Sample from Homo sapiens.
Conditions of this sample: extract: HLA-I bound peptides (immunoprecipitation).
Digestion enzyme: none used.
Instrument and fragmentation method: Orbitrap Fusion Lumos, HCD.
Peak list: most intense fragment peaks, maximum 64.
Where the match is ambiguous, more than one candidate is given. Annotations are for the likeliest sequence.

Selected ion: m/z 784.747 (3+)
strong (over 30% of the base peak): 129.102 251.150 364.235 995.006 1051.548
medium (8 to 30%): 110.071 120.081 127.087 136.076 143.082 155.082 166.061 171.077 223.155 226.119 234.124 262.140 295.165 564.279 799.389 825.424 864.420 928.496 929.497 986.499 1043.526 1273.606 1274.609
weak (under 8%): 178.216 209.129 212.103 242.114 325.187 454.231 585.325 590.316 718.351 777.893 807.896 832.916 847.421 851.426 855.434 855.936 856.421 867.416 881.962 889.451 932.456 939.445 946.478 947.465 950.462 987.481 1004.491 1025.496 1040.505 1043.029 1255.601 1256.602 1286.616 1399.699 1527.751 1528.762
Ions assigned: 110.07 -> imm. H, 120.08 -> imm. F, 212.10 -> int PN, 223.16 -> a2+, 251.15 -> b2+, 262.14 -> y2+, 325.19 -> int LPN, 364.24 -> b3+, 590.32 -> y5+, 825.42 -> b14++, 832.92 -> y14++, 881.96 -> b15++, 889.45 -> y15++, 946.48 -> y16++, 986.50 -> y17-NH3++, 995.01 -> y17++, 1043.03 -> y18-NH3++, 1043.53 -> y18-NH3++ isotope, 1051.55 -> y18++
Candidates: {"LHLPNLTEEQRNGFIQSLKD": "90%"}
Mods: none; Theoretical neutral mass: 2351.2234 Da; Share of listed intensity explained: 51%; Bond coverage: 8 of 19; Protein match: Immunoglobulin G-binding protein A (spa, P38507); Taxon: Staphylococcus aureus; Order taken from the database: L1-H2, T7-F14, Q16-L18, K19-D20